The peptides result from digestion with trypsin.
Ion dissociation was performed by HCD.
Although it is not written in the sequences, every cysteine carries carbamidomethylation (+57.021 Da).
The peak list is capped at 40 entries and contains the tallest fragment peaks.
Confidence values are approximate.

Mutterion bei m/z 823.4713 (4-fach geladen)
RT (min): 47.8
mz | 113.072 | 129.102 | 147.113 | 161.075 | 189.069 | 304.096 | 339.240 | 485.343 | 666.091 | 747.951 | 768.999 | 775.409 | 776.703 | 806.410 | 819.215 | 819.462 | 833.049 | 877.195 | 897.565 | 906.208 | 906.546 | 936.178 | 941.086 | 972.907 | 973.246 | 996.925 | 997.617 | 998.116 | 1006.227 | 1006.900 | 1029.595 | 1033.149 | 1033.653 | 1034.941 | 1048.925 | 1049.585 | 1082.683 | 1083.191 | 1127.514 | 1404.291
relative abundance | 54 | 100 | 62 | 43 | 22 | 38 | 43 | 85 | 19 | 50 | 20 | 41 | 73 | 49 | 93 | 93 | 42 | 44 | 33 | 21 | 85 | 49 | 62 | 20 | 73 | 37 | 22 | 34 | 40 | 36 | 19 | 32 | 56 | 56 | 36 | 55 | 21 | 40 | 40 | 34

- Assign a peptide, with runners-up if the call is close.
  - GMDASLSHQSLVALSEKLARLKQQTIPLKK [very high, 99%]

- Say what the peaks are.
  129.10	y1-H2O
147.11	y1
161.08	a2
189.07	b2
304.10	b3
339.24	internal-PLK
485.34	y4
769.00	y13++
819.22	parent-NH3++++
819.46	parent-NH3++++ iso1
833.05	y14++
877.20	y23+++
897.57	y15++
906.21	y24+++
936.18	b26+++
941.09	y16++
972.91	y26+++
997.62	y17++
998.12	y17++ iso1
1006.23	b28+++
1033.15	y18++
1033.65	y18++ iso1
1034.94	y28+++
1048.93	b29+++
1082.68	y19++
1083.19	y19++ iso1
1127.51	b11

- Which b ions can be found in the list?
  b2, b3, b11, b26, b28 and b29.

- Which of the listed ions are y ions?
  y1, y4, y13, y14, y15, y16, y17, y18, y19, y23, y24, y26 and y28.

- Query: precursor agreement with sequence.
  The m/z should be 823.4709 in theory, so the error is +0.5 ppm.

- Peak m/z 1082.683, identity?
  You are looking at y19++ at m/z 1082.683, which corresponds to the last 19 residues (VALSEKLARLKQQTIPLKK), charge 2+.